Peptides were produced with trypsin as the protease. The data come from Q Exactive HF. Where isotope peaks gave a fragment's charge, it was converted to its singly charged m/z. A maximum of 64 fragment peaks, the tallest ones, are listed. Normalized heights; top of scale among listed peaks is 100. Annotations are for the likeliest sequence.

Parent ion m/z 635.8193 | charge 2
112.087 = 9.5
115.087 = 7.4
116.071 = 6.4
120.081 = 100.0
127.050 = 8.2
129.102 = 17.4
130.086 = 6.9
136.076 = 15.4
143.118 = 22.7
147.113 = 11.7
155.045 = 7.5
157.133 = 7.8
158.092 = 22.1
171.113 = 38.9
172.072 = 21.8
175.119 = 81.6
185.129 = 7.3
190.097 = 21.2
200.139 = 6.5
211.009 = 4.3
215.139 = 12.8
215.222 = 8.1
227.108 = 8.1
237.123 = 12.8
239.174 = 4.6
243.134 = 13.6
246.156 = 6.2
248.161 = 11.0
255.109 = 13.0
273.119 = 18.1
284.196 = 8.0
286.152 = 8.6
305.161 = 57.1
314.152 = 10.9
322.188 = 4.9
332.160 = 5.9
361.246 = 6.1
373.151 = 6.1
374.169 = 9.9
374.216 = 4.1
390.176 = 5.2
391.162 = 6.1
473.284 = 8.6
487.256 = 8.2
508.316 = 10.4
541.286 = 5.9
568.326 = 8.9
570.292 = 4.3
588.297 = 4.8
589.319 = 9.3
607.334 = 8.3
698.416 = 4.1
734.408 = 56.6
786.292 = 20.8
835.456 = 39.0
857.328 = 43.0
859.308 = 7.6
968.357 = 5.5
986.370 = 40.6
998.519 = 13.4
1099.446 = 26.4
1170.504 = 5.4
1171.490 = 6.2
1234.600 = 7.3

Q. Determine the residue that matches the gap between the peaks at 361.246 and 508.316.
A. Observed difference: 147.070. Matching residue: phenylalanine (F). Residue mass: 147.068.

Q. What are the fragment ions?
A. {"147.113": "y1 +K", "248.161": "y2 +T", "361.246": "y3 +L", "508.316": "y4 +F", "734.408": "y6 +PE", "835.456": "y7 +T", "998.519": "y8 +Y", "172.072": "b2 +GN", "273.119": "b3 +T", "129.102": "y1-18", "130.086": "y1-17", "541.286": "y9-18^2+", "155.045": "b2-17", "255.109": "b3-18", "374.169": "int PEF", "487.256": "int PEFL", "120.081": "imm. F", "136.076": "imm. Y"}

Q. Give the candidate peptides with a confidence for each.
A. GNTYTPEFLTK
ID confidence: secure

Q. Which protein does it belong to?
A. NADP-dependent oxidoreductase domain-containing protein (LOC100829128, I1H3Z7), residues 281 to 291.

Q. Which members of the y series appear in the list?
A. y1, y2, y3, y4, y6, y7 and y8.